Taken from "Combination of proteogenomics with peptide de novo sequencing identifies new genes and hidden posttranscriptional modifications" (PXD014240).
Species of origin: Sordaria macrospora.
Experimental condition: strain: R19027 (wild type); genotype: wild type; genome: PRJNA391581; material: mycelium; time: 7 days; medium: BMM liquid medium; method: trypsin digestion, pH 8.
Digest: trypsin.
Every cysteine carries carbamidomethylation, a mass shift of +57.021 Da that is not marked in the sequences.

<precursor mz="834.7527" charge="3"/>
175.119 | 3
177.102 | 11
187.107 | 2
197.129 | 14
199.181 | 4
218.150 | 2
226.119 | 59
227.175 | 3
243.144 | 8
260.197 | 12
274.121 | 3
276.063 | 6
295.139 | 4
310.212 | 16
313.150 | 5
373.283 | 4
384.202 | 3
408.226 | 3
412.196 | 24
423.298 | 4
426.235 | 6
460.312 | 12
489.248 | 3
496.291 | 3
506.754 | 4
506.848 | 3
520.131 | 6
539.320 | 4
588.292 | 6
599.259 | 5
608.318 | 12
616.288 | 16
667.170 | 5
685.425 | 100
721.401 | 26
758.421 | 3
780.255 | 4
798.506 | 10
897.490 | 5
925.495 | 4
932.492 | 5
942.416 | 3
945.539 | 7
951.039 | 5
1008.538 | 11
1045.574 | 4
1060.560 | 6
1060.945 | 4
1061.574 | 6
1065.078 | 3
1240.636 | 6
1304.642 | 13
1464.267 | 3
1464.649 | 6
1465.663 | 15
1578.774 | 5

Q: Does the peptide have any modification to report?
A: Yes - oxidation on M14.

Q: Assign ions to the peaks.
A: 260.197 y2 +IK, 373.283 y3 +L, 460.312 y4 +S, 685.425 y6 +PQ, 798.506 y7 +L, 945.539 y8 +M[+15.9949], 1060.560 y9 +D, 1304.642 y11 +DE, 1464.649 y12 +C, 616.288 b5, 925.495 b8 +PVI, 1240.636 y11-CH4SO, 412.196 b4-H2O, 599.259 b5-NH3, 177.102 a2, 588.292 a5, 197.129 internal PV, 199.181 internal II-CO, 226.119 internal PQ, 227.175 internal II, 274.121 internal IC, 276.063 internal CD, 295.139 internal PQS-H2O, 310.212 internal PVI, 313.150 internal PQS, 423.298 internal PVII, 426.235 internal LPQS, 496.291 internal WPVI, 520.131 internal CDED, 539.320 internal PQSLI, 608.318 internal PQWPV, 721.401 internal PQWPVI

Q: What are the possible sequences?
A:
- GFPQWPVIICDEDM[+15.9949]LPQSLIK (99%)

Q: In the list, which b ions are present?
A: b5 and b8.

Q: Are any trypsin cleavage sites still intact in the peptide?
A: No missed cleavages.